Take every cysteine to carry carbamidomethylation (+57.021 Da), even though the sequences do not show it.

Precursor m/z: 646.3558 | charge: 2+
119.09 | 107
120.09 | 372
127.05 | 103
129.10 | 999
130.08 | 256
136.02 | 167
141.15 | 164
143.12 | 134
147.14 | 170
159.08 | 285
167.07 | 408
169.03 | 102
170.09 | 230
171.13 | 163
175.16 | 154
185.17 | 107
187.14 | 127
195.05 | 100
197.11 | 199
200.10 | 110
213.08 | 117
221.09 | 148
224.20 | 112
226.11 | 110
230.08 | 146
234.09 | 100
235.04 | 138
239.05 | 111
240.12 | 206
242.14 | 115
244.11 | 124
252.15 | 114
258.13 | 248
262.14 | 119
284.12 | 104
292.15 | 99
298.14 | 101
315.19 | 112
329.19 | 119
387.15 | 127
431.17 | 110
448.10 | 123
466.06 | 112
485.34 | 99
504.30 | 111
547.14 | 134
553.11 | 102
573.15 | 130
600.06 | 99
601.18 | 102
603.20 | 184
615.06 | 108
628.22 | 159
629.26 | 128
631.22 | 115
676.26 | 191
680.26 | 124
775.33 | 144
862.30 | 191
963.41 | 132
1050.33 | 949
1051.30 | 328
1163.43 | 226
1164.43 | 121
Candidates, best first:
1. KISTSVEVLCR, firm, 99%
Mods: only the fixed ones | Molecular formula: C54H98N16O18S | Bond coverage: 9 of 10 | Precursor neutral mass: 1290.697 Da | Residues the ladder does not order: L9-C10
Identified fragments: 175.16 y1, 448.10 y3, 547.14 y4, 676.26 y5, 775.33 y6, 862.30 y7, 963.41 y8, 1050.33 y9, 1163.43 y10, 242.14 b2, 329.19 b3, 224.20 b2-H2O, 1051.30 y9 13C, 1164.43 y10 13C

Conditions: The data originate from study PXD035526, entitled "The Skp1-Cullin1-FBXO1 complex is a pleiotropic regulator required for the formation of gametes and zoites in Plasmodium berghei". Derived from Plasmodium berghei anka. Formaldehyde-fixed parasites lysed in RIPA, anti-HA magnetic bead immunoprecipitation, on-bead urea reduction/alkylation and trypsin digestion, C18 desalting; nanoLC-ESI-MS/MS DDA on Q Exactive Plus or Orbitrap Fusion Lumos, 90 min C18 gradient. The sample: strain: ANKA; extract: anti-HA co-immunoprecipitation. Fragment m/z values are accurate only to about 0.5.